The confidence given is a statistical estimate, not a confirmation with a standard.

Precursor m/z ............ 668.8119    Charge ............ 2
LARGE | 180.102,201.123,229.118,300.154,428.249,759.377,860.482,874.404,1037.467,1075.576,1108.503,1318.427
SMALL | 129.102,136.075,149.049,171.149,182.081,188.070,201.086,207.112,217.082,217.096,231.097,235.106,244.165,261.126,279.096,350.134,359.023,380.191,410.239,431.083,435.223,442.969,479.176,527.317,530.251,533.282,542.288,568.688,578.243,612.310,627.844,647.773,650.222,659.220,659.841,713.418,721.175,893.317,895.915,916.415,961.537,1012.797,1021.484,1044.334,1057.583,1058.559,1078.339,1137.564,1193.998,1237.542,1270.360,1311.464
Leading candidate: VEAYDPETRAW - 99%
Monoisotopic mass: 1335.6095 Da; Mass error: -0.2 ppm; Explained intensity: 56%; Cleavages seen: 6 of 10; Protein: Kelch-like protein 21 (KLHL21, Q9UJP4); Position in protein: 530-540
Fragment ions:
136.08 Imm-Y
201.09 internal EA
201.12 a2
207.11 internal AY-CO
229.12 b2
231.10 internal ET
235.11 internal AY
279.10 internal YD
300.15 b3
350.13 internal AYD
380.19 y6^2
479.18 internal EAYD
533.28 y4
578.24 b5
759.38 y6
874.40 y7
1037.47 y8
1108.50 y9
1237.54 y10

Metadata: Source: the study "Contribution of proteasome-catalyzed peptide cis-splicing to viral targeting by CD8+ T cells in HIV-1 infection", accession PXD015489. Derived from Homo sapiens. Cells lysed, HLA-I complexes immunoprecipitated with W6/32, peptides acid-eluted, RP-HPLC fractionated (odd/even pools without beta2-microglobulin), label-free LC-MS/MS on Orbitrap Fusion Lumos with de novo sequencing. The sample: strain: C8166; material: T cell line cells; treatment: HIV-1 IIIB infection; extract: HLA class I-bound peptides (W6/32 immunoprecipitation). Take into account that no protease digestion was applied to these peptides. Instrument for these spectra: Orbitrap Fusion Lumos.